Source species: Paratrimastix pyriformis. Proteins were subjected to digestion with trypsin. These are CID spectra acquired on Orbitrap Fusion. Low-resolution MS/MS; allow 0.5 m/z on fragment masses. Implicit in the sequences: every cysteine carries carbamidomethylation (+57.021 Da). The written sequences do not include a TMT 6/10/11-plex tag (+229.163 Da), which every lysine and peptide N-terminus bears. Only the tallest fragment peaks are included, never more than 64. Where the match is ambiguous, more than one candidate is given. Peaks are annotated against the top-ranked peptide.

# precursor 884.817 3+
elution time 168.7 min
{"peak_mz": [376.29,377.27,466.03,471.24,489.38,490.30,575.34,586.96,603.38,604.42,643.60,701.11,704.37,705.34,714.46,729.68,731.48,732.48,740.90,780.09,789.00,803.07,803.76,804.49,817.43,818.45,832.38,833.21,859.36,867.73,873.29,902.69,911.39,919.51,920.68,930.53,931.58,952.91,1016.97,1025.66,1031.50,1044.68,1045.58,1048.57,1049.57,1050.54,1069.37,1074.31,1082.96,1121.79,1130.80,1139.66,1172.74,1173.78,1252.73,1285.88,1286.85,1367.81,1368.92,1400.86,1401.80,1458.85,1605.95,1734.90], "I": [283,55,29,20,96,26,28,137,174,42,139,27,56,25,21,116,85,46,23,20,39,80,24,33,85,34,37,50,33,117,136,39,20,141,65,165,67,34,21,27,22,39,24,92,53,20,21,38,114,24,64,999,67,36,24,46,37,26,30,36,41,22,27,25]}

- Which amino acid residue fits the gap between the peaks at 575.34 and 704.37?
  The interval measures 129.03 and matches glutamate (E), residue mass 129.04.

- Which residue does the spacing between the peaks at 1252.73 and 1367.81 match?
  Observed 115.08, residue mass 115.03, matched to aspartate (D).

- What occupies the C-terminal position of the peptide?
  K, lysine.

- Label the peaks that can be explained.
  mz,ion
376.29,y1 +K
489.38,y2 +I
603.38,y3 +N
731.48,y4 +Q
832.38,y5 +T
919.51,y6 +S
1048.57,y7 +E
1252.73,y9 +GF
1367.81,y10 +D
740.90,y11(2+) +L
575.34,b3 +TML
704.37,b4 +E
817.43,b5 +L
930.53,b6 +L
1044.68,b7 +N
1172.74,b8 +Q
586.96,b8(2+)
643.60,b9(2+) +L
1400.86,b10 +D
701.11,b10(2+)
729.68,b11(2+) +G
803.07,b12(2+) +F
867.73,b13(2+) +E
1025.66,b16(2+) +STQ
1082.96,b17(2+) +N
471.24,y2-H2O
714.46,y4-NH3
1031.50,y7-NH3
377.27,y1 M+1
490.30,y2 M+1
604.42,y3 M+1
705.34,b4 M+1
732.48,y4 M+1
818.45,b5 M+1
920.68,y6 M+1
931.58,b6 M+1
1045.58,b7 M+1
1049.57,y7 M+1
1173.78,b8 M+1

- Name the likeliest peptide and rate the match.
  TMLELLNQLDGFESTQNIK
Chance of being right: 0.99

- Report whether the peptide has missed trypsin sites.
  It has none.

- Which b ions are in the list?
  b3, b4, b5, b6, b7, b8, b9, b10, b11, b12, b13, b16 and b17.

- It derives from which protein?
  26S proteasome regulatory subunit 8 (PAPYR_6865, A0ABQ8UED2), residues 253 to 271.

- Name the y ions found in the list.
  y1, y2, y3, y4, y5, y6, y7, y9, y10 and y11.